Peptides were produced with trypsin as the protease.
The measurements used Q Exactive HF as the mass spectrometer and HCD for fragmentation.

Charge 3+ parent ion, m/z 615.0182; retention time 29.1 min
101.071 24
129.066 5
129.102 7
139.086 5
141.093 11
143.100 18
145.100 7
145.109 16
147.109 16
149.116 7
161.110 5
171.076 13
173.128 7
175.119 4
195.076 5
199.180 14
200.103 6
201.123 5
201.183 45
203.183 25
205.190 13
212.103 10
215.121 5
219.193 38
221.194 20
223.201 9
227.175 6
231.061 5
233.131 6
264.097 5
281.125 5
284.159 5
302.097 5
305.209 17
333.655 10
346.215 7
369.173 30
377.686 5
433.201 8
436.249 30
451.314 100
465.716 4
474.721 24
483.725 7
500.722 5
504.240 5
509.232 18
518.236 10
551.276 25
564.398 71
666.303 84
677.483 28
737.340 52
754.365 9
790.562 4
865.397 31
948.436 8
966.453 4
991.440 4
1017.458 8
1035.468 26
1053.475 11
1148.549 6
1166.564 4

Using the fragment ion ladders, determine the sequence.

With m/z 615.0182 and charge 3+, the precursor has a neutral mass of 1842.033 Da.

y series | from C-terminus | start H2O + H+ (19.018):
y1 451.314: +432.296 = K(+304.21)
y2 564.398: +113.084 = L/I
y3 677.483: +113.085 = L/I
y4 790.562: +113.079 = L/I
Spacing between the final y ion and MH+: 1052.48 = residues not identified by this step

b series | from N-terminus | start H+ (1.007):
b1 436.249: +435.242 = M with the terminal +304.21
b2 551.276: +115.027 = D
b3 666.303: +115.027 = D
b4 737.340: +71.037 = A
b5 865.397: +128.057 = Q
b7 1053.475: +188.078 = a gap (could be G + M, or S + T, in either order)
b8 1166.564: +113.089 = L/I
Beyond the last b ion, up to the whole peptide (MH+, less water): 658.47 = residues not identified by this step

Putting the steps together: [iTRAQ8plex]-MDDAQ<gap 188.078>LLLK[iTRAQ8plex]. This is not a full sequence. Each L may be isoleucine.

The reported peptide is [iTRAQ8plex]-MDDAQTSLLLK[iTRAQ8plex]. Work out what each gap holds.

188.078 Da is TS, whose residues add up to 188.080.
Whole peptide: calculated 1842.038 Da, measured 1842.033.

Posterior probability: 99%
Fragment matches:
y1 +K[iTRAQ8plex]: 451.314
y2 +L: 564.398
y3 +L: 677.483
y4 +L: 790.562
b1 +[iTRAQ8plex]-M: 436.249
b2 +D: 551.276
b3 +D: 666.303
b4 +A: 737.340
b5 +Q: 865.397
b7 +TS: 1053.475
b8 +L: 1166.564
b6-H2O: 948.436
b7-H2O: 1035.468
b8-H2O: 1148.549
SL-CO internal: 173.128
LL-CO internal: 199.180
AQ internal: 200.103
SL internal: 201.123
LL internal: 227.175
DD internal: 231.061
DDA internal: 302.097
immonium Q: 101.071
cleaved tag: 305.209